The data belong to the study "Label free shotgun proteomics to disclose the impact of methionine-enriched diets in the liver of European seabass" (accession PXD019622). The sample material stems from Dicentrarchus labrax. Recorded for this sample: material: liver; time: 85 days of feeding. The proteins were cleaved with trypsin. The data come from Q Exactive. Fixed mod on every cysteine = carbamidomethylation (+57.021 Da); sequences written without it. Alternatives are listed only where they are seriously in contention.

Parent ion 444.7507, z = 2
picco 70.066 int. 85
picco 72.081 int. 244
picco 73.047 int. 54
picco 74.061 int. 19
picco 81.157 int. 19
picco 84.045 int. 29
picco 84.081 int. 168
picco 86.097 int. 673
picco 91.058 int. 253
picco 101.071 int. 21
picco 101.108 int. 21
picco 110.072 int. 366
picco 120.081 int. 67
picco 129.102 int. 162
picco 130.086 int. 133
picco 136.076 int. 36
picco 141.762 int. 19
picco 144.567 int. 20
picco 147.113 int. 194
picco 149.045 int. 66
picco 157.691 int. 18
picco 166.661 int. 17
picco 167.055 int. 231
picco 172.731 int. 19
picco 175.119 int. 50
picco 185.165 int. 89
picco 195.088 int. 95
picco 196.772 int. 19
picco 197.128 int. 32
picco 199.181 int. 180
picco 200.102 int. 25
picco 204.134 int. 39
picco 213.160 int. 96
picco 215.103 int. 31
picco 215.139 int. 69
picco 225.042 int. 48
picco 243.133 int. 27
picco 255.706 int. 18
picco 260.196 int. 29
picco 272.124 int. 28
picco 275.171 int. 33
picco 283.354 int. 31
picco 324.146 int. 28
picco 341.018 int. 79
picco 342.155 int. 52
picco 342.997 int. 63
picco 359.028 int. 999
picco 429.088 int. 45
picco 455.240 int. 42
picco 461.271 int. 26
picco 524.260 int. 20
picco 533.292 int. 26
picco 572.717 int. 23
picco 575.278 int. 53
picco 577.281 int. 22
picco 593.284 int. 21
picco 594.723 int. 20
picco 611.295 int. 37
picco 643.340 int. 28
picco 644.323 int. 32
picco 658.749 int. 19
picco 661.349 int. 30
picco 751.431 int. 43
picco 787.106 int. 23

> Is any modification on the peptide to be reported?
No.

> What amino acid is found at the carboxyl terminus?
Lysine, written K.

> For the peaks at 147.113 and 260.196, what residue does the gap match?
The peaks are 113.083 apart, matching leucine or isoleucine (L/I) with residue mass 113.084.

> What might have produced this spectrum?
HGFISSLK
Conf.: 99%
Other possibilities: nothing close

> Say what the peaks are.
Imm-K-NH3 (84.081), Imm-L/I (86.097), Imm-K (101.108), Imm-H (110.072), Imm-F (120.081), y1-H2O (129.102), y1-NH3 (130.086), y1 (147.113), b2 (195.088), y2 (260.196), b3-H2O (324.146), b3 (342.155), b4 (455.240), b5-H2O (524.260), b6-H2O (611.295), y7 (751.431)

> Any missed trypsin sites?
No missed cleavages.

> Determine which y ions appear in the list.
y1, y2 and y7.